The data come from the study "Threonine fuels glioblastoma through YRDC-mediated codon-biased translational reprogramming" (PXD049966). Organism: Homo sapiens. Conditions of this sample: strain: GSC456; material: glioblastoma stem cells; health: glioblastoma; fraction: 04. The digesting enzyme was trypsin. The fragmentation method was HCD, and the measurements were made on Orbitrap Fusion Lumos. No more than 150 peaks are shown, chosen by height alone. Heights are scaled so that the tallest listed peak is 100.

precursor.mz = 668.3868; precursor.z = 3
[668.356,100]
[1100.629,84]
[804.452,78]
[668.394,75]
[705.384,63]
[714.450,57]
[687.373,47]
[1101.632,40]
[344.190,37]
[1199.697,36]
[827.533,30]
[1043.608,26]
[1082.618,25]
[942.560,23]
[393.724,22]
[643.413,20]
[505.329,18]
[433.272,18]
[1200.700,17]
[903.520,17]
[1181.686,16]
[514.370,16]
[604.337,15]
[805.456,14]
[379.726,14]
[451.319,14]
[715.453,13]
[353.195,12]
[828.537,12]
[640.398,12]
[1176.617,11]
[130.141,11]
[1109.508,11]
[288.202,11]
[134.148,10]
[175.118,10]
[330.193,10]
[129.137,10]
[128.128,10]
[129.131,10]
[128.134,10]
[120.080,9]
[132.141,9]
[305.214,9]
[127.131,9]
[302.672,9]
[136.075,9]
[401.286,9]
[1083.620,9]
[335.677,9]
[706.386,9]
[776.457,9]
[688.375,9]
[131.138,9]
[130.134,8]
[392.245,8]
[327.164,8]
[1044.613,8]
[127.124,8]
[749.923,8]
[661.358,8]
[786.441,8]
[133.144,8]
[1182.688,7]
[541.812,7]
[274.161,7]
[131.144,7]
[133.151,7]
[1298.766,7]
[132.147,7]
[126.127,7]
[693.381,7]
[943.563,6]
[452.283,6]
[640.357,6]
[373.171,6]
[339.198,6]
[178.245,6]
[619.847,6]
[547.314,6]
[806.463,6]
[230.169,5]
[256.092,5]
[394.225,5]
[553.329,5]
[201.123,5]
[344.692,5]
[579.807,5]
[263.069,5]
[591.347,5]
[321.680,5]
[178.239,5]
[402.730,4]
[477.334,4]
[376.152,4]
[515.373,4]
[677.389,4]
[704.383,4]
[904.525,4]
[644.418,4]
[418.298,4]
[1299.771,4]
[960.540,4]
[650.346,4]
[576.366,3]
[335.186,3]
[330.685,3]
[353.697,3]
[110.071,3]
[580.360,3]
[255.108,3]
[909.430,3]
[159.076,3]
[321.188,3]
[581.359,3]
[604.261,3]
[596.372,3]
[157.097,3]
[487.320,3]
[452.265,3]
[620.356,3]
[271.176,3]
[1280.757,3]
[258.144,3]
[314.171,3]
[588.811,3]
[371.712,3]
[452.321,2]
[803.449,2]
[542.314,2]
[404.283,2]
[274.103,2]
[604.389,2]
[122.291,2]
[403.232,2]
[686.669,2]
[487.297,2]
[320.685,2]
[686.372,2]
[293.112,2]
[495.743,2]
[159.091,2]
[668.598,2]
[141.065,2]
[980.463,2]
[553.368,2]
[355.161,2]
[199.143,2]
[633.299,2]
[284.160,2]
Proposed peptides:
* [TMTpro]-QNGTVVGTDIAELLLR: very high
Mods: a TMTpro tag on the N-terminus
Chemical formula: C81[13C]7H152N22[15N]2O28
Calculated monoisotopic mass: 2002.1383 Da
Protein's organism: Homo sapiens
Measured neutral mass: 2002.139 Da
Peak annotations: y1 175.118, y2 288.202, y3 401.286, y4 514.370, y5 643.413, y6 714.450, y7 827.533, y8 942.560, y9 1043.608, y10 1100.629, y11 1199.697, y12 1298.766, b1 433.272, b2 547.314, b3 604.337, b4 705.384, b5 804.452, b6 903.520, b7 960.540, b9 1176.617, y2-NH3 271.176, y10-H2O 1082.618, y10-H2O++ 541.812, y11-H2O 1181.686, y11-H2O++ 591.347, y12-H2O 1280.757, b4-H2O 687.373, b5-H2O 786.441, a4 677.389, a5 776.457, internal GT-H2O 141.065, internal VG 157.097, internal GT 159.076, internal VV 199.143, internal TV 201.123, internal GTD-H2O 256.092, internal GTV 258.144, internal GTD 274.103, internal IAE 314.171, internal VGTD 373.171, cleaved tag 305.214, reporter ion 126.127, reporter ion 127.124, reporter ion 127.131, reporter ion 128.128, reporter ion 128.134, reporter ion 129.131, reporter ion 129.137, reporter ion 130.134, reporter ion 130.141, reporter ion 131.138, reporter ion 131.144, reporter ion 132.141, reporter ion 132.147, reporter ion 133.144, reporter ion 133.151, reporter ion 134.148, y4 iso1 515.373, y10-H2O++ iso1 542.314, y5 iso1 644.418, b4-H2O iso1 688.375, b4 iso1 706.386, y6 iso1 715.453, b5 iso1 805.456, b5 iso2 806.463, y7 iso1 828.537, b6 iso1 904.525, y8 iso1 943.563, y9 iso1 1044.613, y10-H2O iso1 1083.620, y10 iso1 1101.632, y11-H2O iso1 1182.688, y11 iso1 1200.700, y12 iso1 1299.771